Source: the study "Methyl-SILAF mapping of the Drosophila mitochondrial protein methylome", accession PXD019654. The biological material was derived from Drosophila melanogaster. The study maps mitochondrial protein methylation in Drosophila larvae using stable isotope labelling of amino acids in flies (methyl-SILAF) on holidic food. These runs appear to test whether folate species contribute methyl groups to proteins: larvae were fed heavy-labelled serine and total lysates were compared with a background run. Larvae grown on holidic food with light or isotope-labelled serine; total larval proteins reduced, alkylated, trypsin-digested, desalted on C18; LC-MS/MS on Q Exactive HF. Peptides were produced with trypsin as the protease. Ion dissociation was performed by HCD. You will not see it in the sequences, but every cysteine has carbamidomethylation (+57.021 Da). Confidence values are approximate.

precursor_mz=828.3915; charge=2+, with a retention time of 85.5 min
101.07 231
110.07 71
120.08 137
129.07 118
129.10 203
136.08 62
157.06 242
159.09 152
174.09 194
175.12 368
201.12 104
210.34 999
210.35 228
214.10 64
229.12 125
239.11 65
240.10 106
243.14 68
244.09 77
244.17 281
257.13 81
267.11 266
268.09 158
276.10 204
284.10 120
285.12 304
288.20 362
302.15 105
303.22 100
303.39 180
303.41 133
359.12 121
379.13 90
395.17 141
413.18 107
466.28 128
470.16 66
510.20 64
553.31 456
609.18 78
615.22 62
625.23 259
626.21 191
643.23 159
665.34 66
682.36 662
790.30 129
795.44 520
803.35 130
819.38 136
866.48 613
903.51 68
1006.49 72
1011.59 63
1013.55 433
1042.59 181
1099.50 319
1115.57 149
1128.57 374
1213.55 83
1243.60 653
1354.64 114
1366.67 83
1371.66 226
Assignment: (fo)-QQQDDFAIESYKR
Reliability: medium
Also possible: none in contention
Identified fragments:
* 682.36 = y5+
* 1243.60 = y10+
* 866.48 = y7+
* 795.44 = y6+
* 553.31 = y4+
* 1013.55 = y8+
* 1128.57 = y9+
* 175.12 = y1+
* 285.12 = b2+
* 267.11 = b2-H2O+
* 625.23 = b5-H2O+
* 157.06 = b1+
* 101.07 = immonium Q
* 1371.66 = y11+
* 626.21 = b5-NH3+
* 643.23 = b5+
* 268.09 = b2-NH3+
* 395.17 = b3-H2O+
* 120.08 = immonium F
* 819.38 = precursor-H2O++
* 790.30 = b6+
* 466.28 = y3+
* 359.12 = QDD internal
* 129.07 = a1+
* 1354.64 = y11-NH3+
* 413.18 = b3+
* 303.22 = y2+
* 257.13 = a2+
* 244.09 = QD internal
* 243.14 = IE internal
* 510.20 = b4-H2O+
* 136.08 = immonium Y